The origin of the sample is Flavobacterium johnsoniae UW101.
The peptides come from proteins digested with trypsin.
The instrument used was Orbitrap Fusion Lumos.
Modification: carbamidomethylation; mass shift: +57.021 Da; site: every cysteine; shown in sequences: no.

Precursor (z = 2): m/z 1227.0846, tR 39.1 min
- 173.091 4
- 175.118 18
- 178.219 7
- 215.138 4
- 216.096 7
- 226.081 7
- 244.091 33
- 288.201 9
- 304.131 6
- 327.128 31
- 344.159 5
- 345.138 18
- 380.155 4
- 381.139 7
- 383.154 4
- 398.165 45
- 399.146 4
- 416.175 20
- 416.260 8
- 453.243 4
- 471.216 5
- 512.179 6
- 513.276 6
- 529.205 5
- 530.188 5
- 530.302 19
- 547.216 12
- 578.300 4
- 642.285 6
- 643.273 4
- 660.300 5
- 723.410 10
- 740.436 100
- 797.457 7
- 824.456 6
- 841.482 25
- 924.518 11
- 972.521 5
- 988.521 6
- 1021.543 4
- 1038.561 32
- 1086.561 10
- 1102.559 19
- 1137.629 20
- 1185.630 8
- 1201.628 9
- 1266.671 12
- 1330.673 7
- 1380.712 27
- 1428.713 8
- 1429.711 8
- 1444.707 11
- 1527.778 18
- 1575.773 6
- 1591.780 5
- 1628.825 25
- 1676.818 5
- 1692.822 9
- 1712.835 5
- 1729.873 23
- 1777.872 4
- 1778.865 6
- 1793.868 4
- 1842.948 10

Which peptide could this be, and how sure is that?
NETAMLTTFNEVNM(ox)TPINQIR, probability 99%

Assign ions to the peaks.
175.118 → y1
288.201 → y2
416.260 → y3
530.302 → y4
740.436 → y6
841.482 → y7
988.521 → y8
1102.559 → y9
1201.628 → y10
1330.673 → y11
1444.707 → y12
1591.780 → y13
1692.822 → y14
1793.868 → y15
244.091 → b2
345.138 → b3
416.175 → b4
547.216 → b5
660.300 → b6
513.276 → y4-NH3
723.410 → y6-NH3
824.456 → y7-NH3
924.518 → y8-CH4SO
1038.561 → y9-CH4SO
1137.629 → y10-CH4SO
1266.671 → y11-CH4SO
1380.712 → y12-CH4SO
1527.778 → y13-CH4SO
1628.825 → y14-CH4SO
1729.873 → y15-CH4SO
1842.948 → y16-CH4SO
226.081 → b2-H2O
327.128 → b3-H2O
398.165 → b4-H2O
399.146 → b4-NH3
529.205 → b5-H2O
530.188 → b5-NH3
642.285 → b6-H2O
643.273 → b6-NH3
216.096 → a2
173.091 → TA internal
215.138 → LT internal
304.131 → TAM internal
453.243 → PINQ internal

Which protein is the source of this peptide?
Dihydrolipoyllysine-residue succinyltransferase component of 2-oxoglutarate dehydrogenase complex (Fjoh_1255, A5FKI1), residues 198 to 218.

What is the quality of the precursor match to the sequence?
Computed m/z 1227.0936, giving -7.3 ppm error.

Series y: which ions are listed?
y1, y2, y3, y4, y6, y7, y8, y9, y10, y11, y12, y13, y14 and y15.